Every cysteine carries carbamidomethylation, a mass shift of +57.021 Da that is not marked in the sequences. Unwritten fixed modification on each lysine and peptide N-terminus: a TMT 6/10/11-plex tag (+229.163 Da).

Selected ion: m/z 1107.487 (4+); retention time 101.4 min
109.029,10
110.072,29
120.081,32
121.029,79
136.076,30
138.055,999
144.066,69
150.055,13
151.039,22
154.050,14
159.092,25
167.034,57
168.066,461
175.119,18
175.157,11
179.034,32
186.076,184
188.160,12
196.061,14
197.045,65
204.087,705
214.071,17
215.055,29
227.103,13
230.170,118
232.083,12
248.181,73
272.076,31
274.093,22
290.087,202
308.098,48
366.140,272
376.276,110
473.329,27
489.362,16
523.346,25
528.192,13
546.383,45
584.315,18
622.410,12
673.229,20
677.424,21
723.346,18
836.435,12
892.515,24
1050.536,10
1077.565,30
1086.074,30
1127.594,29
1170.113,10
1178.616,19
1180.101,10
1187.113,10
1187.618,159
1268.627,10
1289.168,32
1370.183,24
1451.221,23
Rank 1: SNYELN[Glycan:HexNAc4Hex7NeuGc1]DTLSQMGIK with an M+2 precursor - high, 90%
Elemental formula: C173[13C]8H296N26[15N]2O95S; Calculated mass: 4423.9122 Da; Matched intensity: 81%; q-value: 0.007; Order not fixed by the main ion series: S1-E4, N6-L9, S10-Q11
Fragment ions: 136.076 = imm Y; 138.055 = oxonium HexNAc fragment; 144.066 = oxonium HexNAc fragment; 168.066 = oxonium HexNAc-2H2O; 186.076 = oxonium HexNAc-H2O; 204.087 = oxonium HexNAc; 230.170 = intact tag; 290.087 = oxonium NeuGc-H2O; 308.098 = oxonium NeuGc; 366.140 = oxonium HexHexNAc; 376.276 = y1; 489.362 = y2; 528.192 = oxonium Hex2HexNAc; 546.383 = y3; 677.424 = y4; 723.346 = b4; 836.435 = b5; 892.515 = y6; 1086.074 = Y0^2; 1187.618 = Y1^2; 1289.168 = Y2^2; 1370.183 = Y3^2; 1451.221 = Y4^2

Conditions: organism=Bos taurus. BCA protein assay; 35 µg protein reduced (DTT), alkylated (IAA), acetone-precipitated, trypsin-digested; TMT sixplex labelling with pooled internal standard; DDA LC-MS/MS on Q Exactive. Sample conditions: material: serum. Digestion of the proteins employed trypsin. MS instrument: Q Exactive.